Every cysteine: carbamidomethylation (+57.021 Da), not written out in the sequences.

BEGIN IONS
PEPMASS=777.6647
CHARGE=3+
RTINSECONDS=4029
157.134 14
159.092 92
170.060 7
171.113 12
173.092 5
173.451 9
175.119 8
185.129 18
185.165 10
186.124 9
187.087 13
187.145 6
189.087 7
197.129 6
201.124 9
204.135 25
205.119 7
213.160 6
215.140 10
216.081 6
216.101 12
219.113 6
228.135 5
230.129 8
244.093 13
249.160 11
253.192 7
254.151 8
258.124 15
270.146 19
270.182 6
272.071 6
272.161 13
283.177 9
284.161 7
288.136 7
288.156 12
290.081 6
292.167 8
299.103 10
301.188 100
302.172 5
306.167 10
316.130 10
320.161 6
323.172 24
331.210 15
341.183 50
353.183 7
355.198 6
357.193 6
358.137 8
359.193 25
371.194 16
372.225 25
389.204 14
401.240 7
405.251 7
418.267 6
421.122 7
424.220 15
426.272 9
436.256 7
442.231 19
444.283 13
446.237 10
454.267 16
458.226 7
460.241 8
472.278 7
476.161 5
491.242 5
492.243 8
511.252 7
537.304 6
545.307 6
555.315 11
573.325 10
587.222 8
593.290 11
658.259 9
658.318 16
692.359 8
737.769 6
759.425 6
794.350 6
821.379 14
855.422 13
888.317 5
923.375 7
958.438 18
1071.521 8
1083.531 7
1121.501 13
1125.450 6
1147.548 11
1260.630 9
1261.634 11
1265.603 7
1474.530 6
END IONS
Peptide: VAWECMECGHLHYGNDAPGK
Estimated confidence: very strong, 99%
Modified residues: only the fixed ones
Chemical formula: C99H143N29O31S3
Explained intensity: 32%
Backbone bonds with an ion: 11 of 19
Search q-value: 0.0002
Residues the ladder does not order: V1-A2, C5-C8, G9-H10, G14-D16, G19-K20
Fragment annotation:
y2: 204.135
y3: 301.188
y4: 372.225
y7: 658.318
y8: 821.379
y9: 958.438
y10: 1071.521
y12: 1265.603
y16 2+: 923.375
b2: 171.113
b3: 357.193
y2-H2O: 186.124
y3-H2O: 283.177
y3-NH3: 284.161
y4-NH3: 355.198
int GNDA: 358.137
int ECM: 421.122
int WEC: 476.161
imm W: 159.092

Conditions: Origin (species): Fusobacterium nucleatum subsp. nucleatum ATCC 23726. Recorded for this sample: strain: ATCC 23726; material: cells; genome: NZ_CP028109.1. Proteolytic enzyme: trypsin. Acquired on Orbitrap Fusion with HCD.